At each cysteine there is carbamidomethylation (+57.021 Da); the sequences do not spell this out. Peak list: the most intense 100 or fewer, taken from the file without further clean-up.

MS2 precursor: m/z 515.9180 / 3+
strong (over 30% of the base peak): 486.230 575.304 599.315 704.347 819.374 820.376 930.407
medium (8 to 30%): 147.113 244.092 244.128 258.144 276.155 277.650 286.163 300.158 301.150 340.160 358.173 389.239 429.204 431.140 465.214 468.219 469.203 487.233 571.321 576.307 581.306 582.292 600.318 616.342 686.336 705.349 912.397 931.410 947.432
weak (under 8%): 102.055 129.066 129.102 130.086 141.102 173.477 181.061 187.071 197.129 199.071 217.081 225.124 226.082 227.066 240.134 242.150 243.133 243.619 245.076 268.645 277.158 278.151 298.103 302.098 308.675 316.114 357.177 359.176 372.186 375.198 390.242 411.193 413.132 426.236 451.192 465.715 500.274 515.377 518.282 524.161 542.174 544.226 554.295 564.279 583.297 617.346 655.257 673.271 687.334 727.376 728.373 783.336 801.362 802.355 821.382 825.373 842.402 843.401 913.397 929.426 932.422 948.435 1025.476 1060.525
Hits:
1) K[+114.0429]DQLQDEGELEK (99%)
PTMs: a diglycine remnant of ubiquitin on K1
Elemental formula: C63H104N18O27
Theoretical neutral mass: 1544.7318 Da
Precursor error: +0.2 ppm
Bonds covered: 10 of 11
Source protein: Cytochrome P450 4A10 (Cyp4a10, O88833)
Organism: Mus musculus
Observed mass: 1544.732 Da
Residues the ladder does not order: K1-D2
Interpreted peaks:
* 102.055 = E immonium
* 129.102 = y1-H2O
* 130.086 = y1-NH3
* 147.113 = y1
* 187.071 = EG internal
* 217.081 = DE-CO internal
* 225.124 = EL-H2O internal
* 227.066 = DE-H2O internal
* 242.150 = QL internal
* 243.133 = EL internal
* 243.619 = b3(2+)
* 244.092 = DQ internal
* 245.076 = DE internal
* 258.144 = y2-H2O
* 276.155 = y2
* 277.158 = y2 M+1
* 298.103 = EGE-H2O internal
* 300.158 = b4(2+)
* 302.098 = DEG internal
* 316.114 = EGE internal
* 340.160 = b2-H2O
* 357.177 = DQL internal
* 358.173 = b2
* 359.176 = b2 M+1
* 389.239 = y3
* 390.242 = y3 M+1
* 431.140 = DEGE internal
* 465.214 = y8-H2O(2+)
* 465.715 = y8-H2O(2+) M+1
* 468.219 = b3-H2O
* 469.203 = b3-NH3
* 486.230 = b3
* 487.233 = b3 M+1
* 500.274 = y4-H2O
* 518.282 = y4
* 571.321 = a4
* 575.304 = y5
* 576.307 = y5 M+1
* 581.306 = b4-H2O
* 582.292 = b4-NH3
* 583.297 = b4-NH3 M+1
* 599.315 = b4
* 600.318 = b4 M+1
* 686.336 = y6-H2O
* 687.334 = y6-H2O M+1
* 704.347 = y6
* 705.349 = y6 M+1
* 727.376 = b5
* 728.373 = b5 M+1
* 801.362 = y7-H2O
* 819.374 = y7
* 820.376 = y7 M+1
* 821.382 = y7 M+2
* 825.373 = b6-NH3
* 842.402 = b6
* 843.401 = b6 M+1
* 929.426 = y8-H2O
* 930.407 = y8-NH3
* 931.410 = y8-NH3 M+1
* 947.432 = y8
* 948.435 = y8 M+1
* 1060.525 = y9

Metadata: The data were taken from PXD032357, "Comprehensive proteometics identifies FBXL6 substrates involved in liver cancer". This sample is of Mus musculus origin. Tissue ground in liquid nitrogen, lysed in 8 M urea with protease inhibitors and sonicated; proteins digested and ubiquitinated peptides enriched for label-free quantitative ubiquitomics on an Orbitrap Fusion. Recorded for this sample: material: liver tissue; health: tumour-adjacent tissue. Protein digestion was performed with trypsin. The measurements used Orbitrap Fusion as the mass spectrometer and HCD for fragmentation.